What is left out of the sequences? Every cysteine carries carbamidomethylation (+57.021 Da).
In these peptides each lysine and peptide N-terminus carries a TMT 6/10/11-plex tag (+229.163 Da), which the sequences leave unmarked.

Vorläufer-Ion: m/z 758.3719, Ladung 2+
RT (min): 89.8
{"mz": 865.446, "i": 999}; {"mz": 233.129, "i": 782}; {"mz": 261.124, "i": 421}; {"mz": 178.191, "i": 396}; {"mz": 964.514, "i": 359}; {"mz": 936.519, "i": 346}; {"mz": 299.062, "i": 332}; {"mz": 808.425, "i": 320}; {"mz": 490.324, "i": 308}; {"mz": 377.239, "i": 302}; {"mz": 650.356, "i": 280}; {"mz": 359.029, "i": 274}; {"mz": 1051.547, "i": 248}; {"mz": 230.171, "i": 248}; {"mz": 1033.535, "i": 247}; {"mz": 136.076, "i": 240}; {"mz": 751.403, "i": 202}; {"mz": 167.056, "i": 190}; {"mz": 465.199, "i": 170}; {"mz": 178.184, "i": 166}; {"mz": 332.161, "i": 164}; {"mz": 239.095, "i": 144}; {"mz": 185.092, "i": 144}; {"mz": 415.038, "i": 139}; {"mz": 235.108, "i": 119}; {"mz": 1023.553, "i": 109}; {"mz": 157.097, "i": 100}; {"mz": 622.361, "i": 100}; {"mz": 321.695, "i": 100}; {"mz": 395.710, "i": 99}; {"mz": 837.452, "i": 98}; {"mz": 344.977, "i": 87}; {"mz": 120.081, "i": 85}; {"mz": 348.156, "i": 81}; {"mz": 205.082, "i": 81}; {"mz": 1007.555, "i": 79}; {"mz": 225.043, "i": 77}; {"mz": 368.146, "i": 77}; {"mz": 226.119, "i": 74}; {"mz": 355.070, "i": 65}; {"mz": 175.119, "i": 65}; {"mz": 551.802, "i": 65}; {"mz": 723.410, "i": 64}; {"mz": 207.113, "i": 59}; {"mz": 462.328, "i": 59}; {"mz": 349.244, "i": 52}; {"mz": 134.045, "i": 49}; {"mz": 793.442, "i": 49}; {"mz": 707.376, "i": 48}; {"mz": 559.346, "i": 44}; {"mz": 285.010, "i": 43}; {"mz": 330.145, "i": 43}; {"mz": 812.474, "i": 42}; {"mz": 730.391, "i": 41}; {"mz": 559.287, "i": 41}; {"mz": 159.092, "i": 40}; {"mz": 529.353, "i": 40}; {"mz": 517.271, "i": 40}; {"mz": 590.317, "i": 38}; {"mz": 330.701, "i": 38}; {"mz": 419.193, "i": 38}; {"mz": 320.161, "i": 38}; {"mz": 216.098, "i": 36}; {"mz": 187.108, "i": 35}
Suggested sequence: FLCTGGVSPYAD, probability 99%
Formula: C65[13C]4H103N14[15N]O21S
Theoretical neutral mass: 1514.7278 Da
Explained intensity: 71%
Backbone bonds with an ion: 11 of 11
Protein: Complement factor B (CFB, P00751)
Location: 680-691
Taxon: Homo sapiens
Precursor neutral mass: 1514.729 Da
Order not fixed by the main ion series: none
Assignments: imm(F) 120.081 | y1 134.045 | imm(Y) 136.076 | int GV 157.097 | int SP 185.092 | int VS 187.108 | y2 205.082 | int YA-CO 207.113 | int TGG 216.098 | cleaved tag 230.171 | int PY-CO 233.129 | int YA 235.108 | int PY 261.124 | int SPY-H2O 330.145 | int PYA 332.161 | int SPY 348.156 | a1 349.244 | y3 368.146 | b1 377.239 | int SPYA 419.193 | a2 462.328 | y4 465.199 | b2 490.324 | a3 622.361 | b3 650.356 | a4 723.410 | b4 751.403 | b5 808.425 | a6 837.452 | b6 865.446 | a7 936.519 | b7 964.514 | a8 1023.553 | b8-H2O 1033.535 | b8 1051.547

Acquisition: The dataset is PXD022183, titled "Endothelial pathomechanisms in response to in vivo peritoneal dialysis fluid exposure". The sample was obtained from Homo sapiens. Digestion: trypsin. The measurements used Q Exactive as the mass spectrometer and HCD for fragmentation.